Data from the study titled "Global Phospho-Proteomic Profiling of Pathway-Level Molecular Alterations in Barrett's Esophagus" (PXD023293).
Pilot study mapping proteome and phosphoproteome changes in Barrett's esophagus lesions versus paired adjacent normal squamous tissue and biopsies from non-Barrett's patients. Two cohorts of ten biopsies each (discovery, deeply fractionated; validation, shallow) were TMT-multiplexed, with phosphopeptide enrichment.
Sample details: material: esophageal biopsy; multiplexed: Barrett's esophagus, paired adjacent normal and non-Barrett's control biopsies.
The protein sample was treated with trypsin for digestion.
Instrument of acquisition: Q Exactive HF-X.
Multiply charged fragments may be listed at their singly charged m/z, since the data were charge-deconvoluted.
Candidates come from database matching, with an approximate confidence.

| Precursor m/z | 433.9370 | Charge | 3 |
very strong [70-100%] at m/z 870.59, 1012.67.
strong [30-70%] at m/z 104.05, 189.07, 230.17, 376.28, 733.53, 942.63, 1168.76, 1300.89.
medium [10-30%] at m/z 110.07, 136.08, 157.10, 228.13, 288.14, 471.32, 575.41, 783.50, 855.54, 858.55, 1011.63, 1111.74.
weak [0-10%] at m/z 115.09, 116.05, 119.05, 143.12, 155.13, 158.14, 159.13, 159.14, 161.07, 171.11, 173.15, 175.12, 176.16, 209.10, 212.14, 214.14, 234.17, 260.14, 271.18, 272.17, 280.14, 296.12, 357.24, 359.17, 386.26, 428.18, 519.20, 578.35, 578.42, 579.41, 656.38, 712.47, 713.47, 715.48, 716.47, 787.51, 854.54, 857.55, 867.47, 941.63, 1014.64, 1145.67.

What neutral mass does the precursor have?
1298.789 Da; that is (m/z − 1.00728) times 3.

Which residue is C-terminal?
Lysine [K].

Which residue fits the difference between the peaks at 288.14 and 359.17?
Delta = 71.03; match: alanine (A) (residue mass 71.04).

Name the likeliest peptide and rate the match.
1. MGVAAHK(+229.16)K(+229.16) [firm]

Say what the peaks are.
104.05,immonium M
110.07,immonium H
143.12,internal VA-CO
157.10,internal GV
161.07,a2
171.11,internal VA
189.07,b2
209.10,internal AH
228.13,internal GVA
230.17,cleaved tag
260.14,a3
280.14,internal AAH
288.14,b3
359.17,b4
376.28,y1
471.32,y4++
733.53,y2
870.59,y3
941.63,y4
1012.67,y5
1111.74,y6
1168.76,y7

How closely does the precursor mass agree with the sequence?
Calculation gives m/z 433.9372, hence an error of -0.5 ppm.

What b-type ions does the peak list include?
b2, b3 and b4.

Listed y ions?
y1, y2, y3, y4, y5, y6 and y7.